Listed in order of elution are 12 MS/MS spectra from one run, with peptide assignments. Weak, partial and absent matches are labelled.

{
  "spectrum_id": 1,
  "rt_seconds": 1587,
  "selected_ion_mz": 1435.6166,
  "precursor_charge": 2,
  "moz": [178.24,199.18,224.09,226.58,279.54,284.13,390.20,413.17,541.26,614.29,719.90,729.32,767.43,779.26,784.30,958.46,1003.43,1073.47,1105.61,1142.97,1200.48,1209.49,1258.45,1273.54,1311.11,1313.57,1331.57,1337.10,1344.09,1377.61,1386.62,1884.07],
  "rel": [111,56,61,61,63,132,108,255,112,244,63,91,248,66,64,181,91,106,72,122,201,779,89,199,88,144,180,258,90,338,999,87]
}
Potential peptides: {"LLKPGEEPS[Phospho]EYTDEEDTKDHSKQD": "likely, 70%", "LLKPGEEPSEYT[Phospho]DEEDTKDHSKQD": "unlikely, 15%"}
Peaks accounted for for the first candidate: a2 199.18, internal PGE 284.13, y3 390.20, internal PGEE 413.17, y5 614.29, y6 729.32, b7 767.43, y8 958.46, y21-H3PO4 2+ 1209.49, y22-H3PO4 2+ 1273.54, y11-H2O 1313.57, y11 1331.57, prec-H3PO4 2+ 1386.62

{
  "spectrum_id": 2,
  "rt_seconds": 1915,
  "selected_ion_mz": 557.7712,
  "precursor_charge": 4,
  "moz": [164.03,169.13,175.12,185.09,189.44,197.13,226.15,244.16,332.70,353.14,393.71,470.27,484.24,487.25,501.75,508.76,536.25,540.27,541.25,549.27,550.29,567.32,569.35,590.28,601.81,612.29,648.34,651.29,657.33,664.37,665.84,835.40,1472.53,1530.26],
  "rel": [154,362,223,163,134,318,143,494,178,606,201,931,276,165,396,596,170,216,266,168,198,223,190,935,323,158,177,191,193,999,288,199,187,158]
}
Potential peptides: {"VPSAPGQESPVPDTKST[Phospho]PPTR": "likely, 65%", "VPSAPGQESPVPDTKS[Phospho]TPPTR": "unlikely, 10%"}
Peaks accounted for for the first candidate: a2 169.13, y1 175.12, b2 197.13, y4 470.27, y8 2+ 484.24, y10 2+ 590.28, y5 651.29, b9-H2O 835.40

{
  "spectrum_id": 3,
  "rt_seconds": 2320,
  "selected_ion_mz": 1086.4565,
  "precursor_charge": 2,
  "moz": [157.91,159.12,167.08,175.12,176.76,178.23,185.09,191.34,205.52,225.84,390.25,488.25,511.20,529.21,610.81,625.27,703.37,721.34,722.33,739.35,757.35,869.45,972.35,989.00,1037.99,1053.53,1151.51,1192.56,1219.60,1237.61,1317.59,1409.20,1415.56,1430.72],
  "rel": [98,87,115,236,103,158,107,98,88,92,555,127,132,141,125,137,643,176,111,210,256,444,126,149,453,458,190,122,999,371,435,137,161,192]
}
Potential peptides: {"MGPSSSPIPS[Phospho]PSPS[Phospho]PTDSKR": "probable, 90%"}
Peaks accounted for: internal PS-H2O 167.08, y1 175.12, internal PS 185.09, y3 390.25, y4-NH3 488.25, b6-H2O 529.21, y6 703.37, b8-H2O 739.35, b8 757.35, y8-H3PO4 869.45, y10-H3PO4 1053.53, y10 1151.51, y12-H3PO4 1317.59, y12 1415.56

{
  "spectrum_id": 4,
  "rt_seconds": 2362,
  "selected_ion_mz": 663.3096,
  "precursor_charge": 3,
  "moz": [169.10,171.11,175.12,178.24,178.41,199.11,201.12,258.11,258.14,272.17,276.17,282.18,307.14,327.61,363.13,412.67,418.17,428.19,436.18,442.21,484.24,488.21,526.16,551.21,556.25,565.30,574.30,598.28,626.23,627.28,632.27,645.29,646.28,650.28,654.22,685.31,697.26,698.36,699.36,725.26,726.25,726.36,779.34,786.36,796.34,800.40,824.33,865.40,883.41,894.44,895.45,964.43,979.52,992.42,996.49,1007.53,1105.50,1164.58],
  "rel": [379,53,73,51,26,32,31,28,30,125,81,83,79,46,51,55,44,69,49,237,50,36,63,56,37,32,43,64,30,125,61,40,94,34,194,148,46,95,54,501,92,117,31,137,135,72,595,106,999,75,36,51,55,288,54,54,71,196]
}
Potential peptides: {"RS[Phospho]SDQAVPAIPTSNSYSK": "possible, 55%", "RSS[Phospho]DQAVPAIPTSNSYSK": "possible, 40%"}
Peaks accounted for for the first candidate: internal PA 169.10, internal AV 171.11, y3 2+ 199.11, internal PAI 282.18, b5 2+ 327.61, b6 2+ 363.13, b7 2+ 412.67, b4-H3PO4 428.19, y8 2+ 442.21, y4 484.24, b4 526.16, b5-H3PO4 556.25, y5 598.28, b6-H3PO4 627.28, internal PTSNSY 650.28, b5 654.22, y6 685.31, a6 697.26, b6 725.26, b7-H3PO4 726.36, y7 786.36, b7 824.33, y8-H2O 865.40, y8 883.41, b9-H3PO4 894.44, a9 964.43, b9 992.42, y9 996.49, b10-H3PO4 1007.53, b10 1105.50, y11 1164.58

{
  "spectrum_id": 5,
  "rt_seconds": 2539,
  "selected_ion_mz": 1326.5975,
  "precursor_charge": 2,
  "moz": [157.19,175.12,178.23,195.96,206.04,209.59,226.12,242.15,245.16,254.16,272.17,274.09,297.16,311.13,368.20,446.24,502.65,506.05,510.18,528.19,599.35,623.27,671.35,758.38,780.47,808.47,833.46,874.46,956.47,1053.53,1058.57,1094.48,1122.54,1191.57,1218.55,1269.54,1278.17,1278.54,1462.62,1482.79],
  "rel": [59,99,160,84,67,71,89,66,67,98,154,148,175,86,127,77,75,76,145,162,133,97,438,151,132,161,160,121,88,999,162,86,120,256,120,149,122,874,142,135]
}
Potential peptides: {"QAEDTISNASSQLSS[Phospho]PPTSPQSSPR": "probable, 85%"}
Peaks accounted for: y1 175.12, y2-H2O 254.16, y2 272.17, b3-H2O 311.13, y4 446.24, b5-NH3 528.19, y6 671.35, y7 758.38, y9 956.47, y10 1053.53, y11-H3PO4 1122.54

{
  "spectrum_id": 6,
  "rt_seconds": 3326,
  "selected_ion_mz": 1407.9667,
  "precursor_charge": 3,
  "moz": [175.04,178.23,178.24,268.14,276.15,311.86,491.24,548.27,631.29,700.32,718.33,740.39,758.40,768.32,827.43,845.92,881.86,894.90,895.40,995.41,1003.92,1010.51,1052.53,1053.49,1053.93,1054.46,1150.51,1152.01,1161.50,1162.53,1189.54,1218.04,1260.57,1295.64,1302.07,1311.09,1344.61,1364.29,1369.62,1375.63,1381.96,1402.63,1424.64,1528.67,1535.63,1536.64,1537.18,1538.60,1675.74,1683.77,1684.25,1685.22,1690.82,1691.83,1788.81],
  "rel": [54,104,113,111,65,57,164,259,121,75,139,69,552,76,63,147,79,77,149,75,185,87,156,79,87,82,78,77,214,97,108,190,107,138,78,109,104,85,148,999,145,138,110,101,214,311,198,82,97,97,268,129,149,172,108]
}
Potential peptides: {"[Gln->pyro-Glu]-QRPHESPC[Carbamidomethyl]TLAC[Carbamidomethyl]DTSGPEVSQIPC[Carbamidomethyl]RPQPQS[Phospho]PLGSQEK": "probable, 90%"}
Peaks accounted for: b2 268.14, y2 276.15, y4 491.24, y5 548.27, b5 631.29, b6-H2O 700.32, b6 718.33, y7-H2O 740.39, y7 758.40, b13 2+ 768.32, y8-H3PO4 827.43, y15-H3PO4 2+ 845.92, b16-H2O 2+ 881.86, y15 2+ 894.90, b18-NH3 2+ 995.41, b18 2+ 1003.92, y10-H3PO4 1052.53, y10 1150.51, b10 1189.54, b11 1260.57, y12 1375.63, b13 1535.63, b13 M+1 1536.64, b30-H3PO4 2+ 1683.77, y15-H3PO4 1690.82, y15-H3PO4 M+1 1691.83, y15 1788.81

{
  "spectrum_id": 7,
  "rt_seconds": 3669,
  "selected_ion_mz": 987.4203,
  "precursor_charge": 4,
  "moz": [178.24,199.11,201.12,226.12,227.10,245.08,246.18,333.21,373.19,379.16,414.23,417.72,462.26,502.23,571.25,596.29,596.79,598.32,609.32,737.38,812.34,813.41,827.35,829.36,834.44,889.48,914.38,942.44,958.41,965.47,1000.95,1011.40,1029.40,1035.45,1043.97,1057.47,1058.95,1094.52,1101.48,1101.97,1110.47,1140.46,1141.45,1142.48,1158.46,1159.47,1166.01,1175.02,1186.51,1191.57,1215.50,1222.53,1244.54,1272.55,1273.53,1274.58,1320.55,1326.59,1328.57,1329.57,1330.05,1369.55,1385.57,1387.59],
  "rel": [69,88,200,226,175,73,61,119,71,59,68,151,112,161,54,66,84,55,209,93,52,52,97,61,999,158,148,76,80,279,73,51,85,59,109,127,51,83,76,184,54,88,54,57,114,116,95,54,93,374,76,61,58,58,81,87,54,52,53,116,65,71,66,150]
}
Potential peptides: {"DLKGPSSQEDESGGLEDS[Phospho]PDRGAC[Carbamidomethyl]STPEMPQFESVK": "possible, 55%", "DLKGPSSQEDESGGLEDSPDRGAC[Carbamidomethyl]ST[Phospho]PEMPQFESVK": "unlikely, 25%", "DLKGPSSQEDESGGLEDSPDRGAC[Carbamidomethyl]S[Phospho]TPEMPQFESVK": "unlikely, 20%"}
Peaks accounted for for the first candidate: b4-NH3 2+ 199.11, a2 201.12, internal PQ 226.12, internal PE 227.10, internal ED 245.08, y2 246.18, y3 333.21, internal PQF 373.19, b4 414.23, y7 2+ 417.72, y4 462.26, internal PQFE 502.23, y10 2+ 596.29, y10 2+ M+1 596.79, b6 598.32, y5 609.32, y6 737.38, b8 813.41, y7 834.44, b9 942.44, y8 965.47, b10 1057.47, y9 1094.52, y19 2+ 1101.97, y20-H3PO4 2+ 1110.47, b21 2+ 1140.46, y20 2+ 1159.47, y21-H3PO4 2+ 1175.02, b11 1186.51, y10 1191.57, y21-NH3 2+ 1215.50, b12 1273.53, y24-H2O 2+ 1328.57, b26-H3PO4 2+ 1329.57, b26-H2O 2+ 1369.55, b14 1387.59

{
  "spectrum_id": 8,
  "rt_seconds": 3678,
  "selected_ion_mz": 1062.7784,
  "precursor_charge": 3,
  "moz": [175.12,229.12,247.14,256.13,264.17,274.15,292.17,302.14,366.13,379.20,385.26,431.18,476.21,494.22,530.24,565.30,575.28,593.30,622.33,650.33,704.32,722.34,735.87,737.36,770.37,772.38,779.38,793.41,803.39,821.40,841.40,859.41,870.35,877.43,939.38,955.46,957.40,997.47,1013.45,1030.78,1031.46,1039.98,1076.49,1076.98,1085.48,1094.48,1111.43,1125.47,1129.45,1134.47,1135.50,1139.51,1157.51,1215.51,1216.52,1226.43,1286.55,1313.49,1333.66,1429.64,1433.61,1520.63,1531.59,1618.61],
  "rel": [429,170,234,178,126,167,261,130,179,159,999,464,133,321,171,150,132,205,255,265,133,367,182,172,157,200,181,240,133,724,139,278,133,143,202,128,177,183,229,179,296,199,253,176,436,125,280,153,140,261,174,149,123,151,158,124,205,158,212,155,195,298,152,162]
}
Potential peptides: {"KYSDVEVPASVTGHSFAS[Phospho]DGDSGTC[Carbamidomethyl]S[Phospho]PLR": "probable, 85%", "KYSDVEVPASVTGHSFASDGDS[Phospho]GTC[Carbamidomethyl]S[Phospho]PLR": "unlikely, 10%"}
Peaks accounted for for the first candidate: y1 175.12, internal VE 229.12, internal PAS 256.13, a2 264.17, b2-H2O 274.15, b2 292.17, internal SDV 302.14, internal YSD 366.13, b3 379.20, y3 385.26, internal SDVE 431.18, b4-H2O 476.21, b4 494.22, b10-NH3 2+ 530.24, a5 565.30, b5-H2O 575.28, b5 593.30, b6-H2O 704.32, b6 722.34, b14 2+ 735.87, b15-H2O 2+ 770.37, y7-H3PO4 772.38, b15 2+ 779.38, a7 793.41, b7-H2O 803.39, b7 821.40, y8-H3PO4 859.41, y7 870.35, y8-H2O 939.38, y8 957.40, y10-H3PO4 1031.46, y10-H2O 1111.43, y10 1129.45, y22-H3PO4 2+ 1134.47, y11-H2O 1226.43, y12-H3PO4 1313.49, b13 1333.66, y28-H2O 2+ 1520.63, y14-H3PO4 1531.59, y15-H3PO4 1618.61

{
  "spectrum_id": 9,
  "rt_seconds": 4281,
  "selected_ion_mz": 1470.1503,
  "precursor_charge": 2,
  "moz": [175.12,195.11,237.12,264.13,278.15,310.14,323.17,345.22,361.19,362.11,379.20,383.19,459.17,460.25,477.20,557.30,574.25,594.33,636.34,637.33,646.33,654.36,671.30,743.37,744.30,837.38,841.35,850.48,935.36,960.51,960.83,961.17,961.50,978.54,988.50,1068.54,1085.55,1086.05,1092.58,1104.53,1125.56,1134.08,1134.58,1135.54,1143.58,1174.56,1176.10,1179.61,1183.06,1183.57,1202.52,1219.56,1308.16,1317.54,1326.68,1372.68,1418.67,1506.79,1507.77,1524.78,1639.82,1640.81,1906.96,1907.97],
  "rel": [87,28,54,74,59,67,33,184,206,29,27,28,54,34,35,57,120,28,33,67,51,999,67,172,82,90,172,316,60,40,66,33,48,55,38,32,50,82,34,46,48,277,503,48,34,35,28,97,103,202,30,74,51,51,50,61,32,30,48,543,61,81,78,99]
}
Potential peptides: {"TYET[Phospho]PPPS[Phospho]PGLDPTFSNQPVPPDAVR": "possible, 55%", "T[Phospho]YETPPPS[Phospho]PGLDPTFSNQPVPPDAVR": "possible, 45%"}
Peaks accounted for for the first candidate: y1 175.12, internal PP 195.11, a2 237.12, internal PPD 310.14, y3 345.22, internal PPS[Phospho] 362.11, internal PGLD 383.19, internal PPPS[Phospho] 459.17, y4 460.25, b4-H3PO4 477.20, y5 557.30, b5-H3PO4 574.25, y6-H2O 636.34, y6-NH3 637.33, y6 654.36, b6-H3PO4 671.30, y8 850.48, b8-H3PO4 935.36, y9 978.54, y19-H3PO4 2+ 988.50, y21-H3PO4 2+ 1085.55, y21-H3PO4 2+ M+1 1086.05, y10 1092.58, y22-H3PO4 2+ 1134.08, y22-H3PO4 2+ M+1 1134.58, y11 1179.61, y22 2+ 1183.06, y22 2+ M+1 1183.57, b11-H3PO4 1202.52, b12-H3PO4 1317.54, y12 1326.68, y14 1524.78, y18 1906.96, y18 M+1 1907.97

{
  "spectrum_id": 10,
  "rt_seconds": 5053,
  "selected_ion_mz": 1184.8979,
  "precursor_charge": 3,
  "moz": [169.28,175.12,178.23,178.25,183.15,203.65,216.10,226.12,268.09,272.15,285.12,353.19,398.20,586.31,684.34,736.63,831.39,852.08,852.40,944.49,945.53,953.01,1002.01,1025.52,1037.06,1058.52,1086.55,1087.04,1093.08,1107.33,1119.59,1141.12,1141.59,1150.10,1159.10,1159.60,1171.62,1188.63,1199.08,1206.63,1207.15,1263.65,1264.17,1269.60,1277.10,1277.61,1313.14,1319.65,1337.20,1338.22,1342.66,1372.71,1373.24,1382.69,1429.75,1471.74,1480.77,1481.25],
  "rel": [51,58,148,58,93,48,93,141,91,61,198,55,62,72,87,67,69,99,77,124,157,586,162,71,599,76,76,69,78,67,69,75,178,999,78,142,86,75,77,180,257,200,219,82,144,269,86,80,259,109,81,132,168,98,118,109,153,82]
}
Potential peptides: {"SQS[Phospho]LTNAFNLPEPAPPRPS[Phospho]LSQDEVKAETIR": "unlikely, 35%", "SQS[Phospho]LTNAFNLPEPAPPRPSLS[Phospho]QDEVKAETIR": "unlikely, 35%", "SQSLT[Phospho]NAFNLPEPAPPRPS[Phospho]LSQDEVKAETIR": "unlikely, 5%", "SQSLT[Phospho]NAFNLPEPAPPRPSLS[Phospho]QDEVKAETIR": "unlikely, 5%"}
Peaks accounted for for the first candidate: y1 175.12, b2 216.10, b3-H3PO4 285.12, b4-H3PO4 398.20, y10-NH3 2+ 586.31, b7-H3PO4 684.34, b8-H3PO4 831.39, y16-H2O 2+ 944.49, y8 945.53, y17-H3PO4 2+ 953.01, y17 2+ 1002.01, y19-H3PO4 2+ 1037.06, b10-H3PO4 1058.52, y21-H3PO4 2+ 1150.10, y10 1188.63, y21 2+ 1199.08, y22-H3PO4 2+ 1206.63, y23-H3PO4 2+ 1263.65, y24-H3PO4 2+ 1337.20, y25-H3PO4 2+ 1372.71, y26-H3PO4 2+ 1429.75

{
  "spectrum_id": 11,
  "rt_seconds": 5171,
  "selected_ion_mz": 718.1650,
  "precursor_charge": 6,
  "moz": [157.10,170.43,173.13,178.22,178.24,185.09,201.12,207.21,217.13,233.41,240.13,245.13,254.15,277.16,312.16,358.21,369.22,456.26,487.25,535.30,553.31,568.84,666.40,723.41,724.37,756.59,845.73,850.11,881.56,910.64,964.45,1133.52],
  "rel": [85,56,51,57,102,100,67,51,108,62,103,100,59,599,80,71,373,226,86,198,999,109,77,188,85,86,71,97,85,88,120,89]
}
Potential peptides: {"GSLDSDNDDEKDPQHSSNATHHADKIPFLES[Phospho]LGLPSPPR": "unlikely, 35%", "GSLDSDNDDEKDPQHS[Phospho]SNATHHADKIPFLESLGLPSPPR": "unlikely, 5%", "GSLDSDNDDEKDPQHSS[Phospho]NATHHADKIPFLESLGLPSPPR": "unlikely, 5%", "GS[Phospho]LDSDNDDEKDPQHSSNATHHADKIPFLESLGLPSPPR": "unlikely, 5%"}
Peaks accounted for for the first candidate: internal PS-CO 157.10, internal SL-CO 173.13, internal PS 185.09, internal SL 201.12, internal PF-CO 217.13, b3-H2O 240.13, internal PF 245.13, y5 2+ 277.16, internal IPF 358.21, y3 369.22, y4 456.26, y5-H2O 535.30, y5 553.31, y6 666.40, y7 723.41

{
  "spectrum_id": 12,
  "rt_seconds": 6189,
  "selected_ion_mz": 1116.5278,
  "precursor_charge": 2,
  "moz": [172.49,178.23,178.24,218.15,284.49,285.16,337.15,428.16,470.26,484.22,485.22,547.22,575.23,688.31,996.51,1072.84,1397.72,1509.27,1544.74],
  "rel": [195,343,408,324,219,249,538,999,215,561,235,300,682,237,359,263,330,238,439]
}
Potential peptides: {"[Gln->pyro-Glu]-QVGC[Carbamidomethyl]FLFGC[Carbamidomethyl]AISQSFTDIAK": "probable, 90%"}
Peaks accounted for: y2 218.15, b4 428.16, b5 575.23, b6 688.31, y9 996.51, y14 1544.74

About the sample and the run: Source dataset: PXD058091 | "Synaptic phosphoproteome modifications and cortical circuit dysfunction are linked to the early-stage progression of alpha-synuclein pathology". The origin of the sample is Mus musculus. Sample conditions: strain: C57; material: sensorimotor cortex homogenate; treatment: alpha-synuclein preformed fibrils; time: 3 months post-injection; extract: phosphopeptide enrichment (PolyMAC). Cleaved with trypsin. Fragmentation was carried out by HCD, with Orbitrap Fusion Lumos as the instrument.